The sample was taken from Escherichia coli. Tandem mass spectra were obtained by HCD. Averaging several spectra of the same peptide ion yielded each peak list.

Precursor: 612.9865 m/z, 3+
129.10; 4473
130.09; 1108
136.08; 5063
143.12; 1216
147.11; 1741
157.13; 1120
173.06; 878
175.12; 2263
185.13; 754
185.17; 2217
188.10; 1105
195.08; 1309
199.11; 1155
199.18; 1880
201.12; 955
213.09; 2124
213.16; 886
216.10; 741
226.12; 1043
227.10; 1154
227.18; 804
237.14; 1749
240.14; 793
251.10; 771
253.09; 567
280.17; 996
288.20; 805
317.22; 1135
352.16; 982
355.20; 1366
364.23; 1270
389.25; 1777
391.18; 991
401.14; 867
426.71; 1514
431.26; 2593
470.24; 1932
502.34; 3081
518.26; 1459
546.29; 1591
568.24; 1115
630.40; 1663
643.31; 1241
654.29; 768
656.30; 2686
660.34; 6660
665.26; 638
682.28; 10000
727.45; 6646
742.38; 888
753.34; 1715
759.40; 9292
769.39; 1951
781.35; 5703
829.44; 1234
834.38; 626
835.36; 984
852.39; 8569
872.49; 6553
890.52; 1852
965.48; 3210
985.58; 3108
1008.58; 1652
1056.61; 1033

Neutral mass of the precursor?
(m/z − 1.00728) × 3 = 1835.938 Da.

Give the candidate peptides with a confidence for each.
VHDTDNVAIIVNDNGLK (0.99)

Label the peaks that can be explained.
b6 682.28, y7 759.40, b8 852.39, y6 660.34, y8 872.49, b7 781.35, y1-H2O 129.10, b9 965.48, y9 985.58, y4 431.26, internal IV-CO 185.17, internal II-CO 199.18, b2 237.14, y1 147.11, y5 546.29, y6-NH3 643.31, y3 317.22, internal AI-CO 157.13, b5 568.24, y1-NH3 130.09, y10 1056.61, b7^2+ 391.18, b8-NH3 835.36, b3 352.16, y7-NH3 742.38, internal IV 213.16, internal NDNG 401.14, internal II 227.18, a6 654.29, internal AI 185.13, b6-NH3 665.26, b8-H2O 834.38, internal HD 253.09

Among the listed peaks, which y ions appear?
y1, y3, y4, y5, y6, y7, y8, y9 and y10.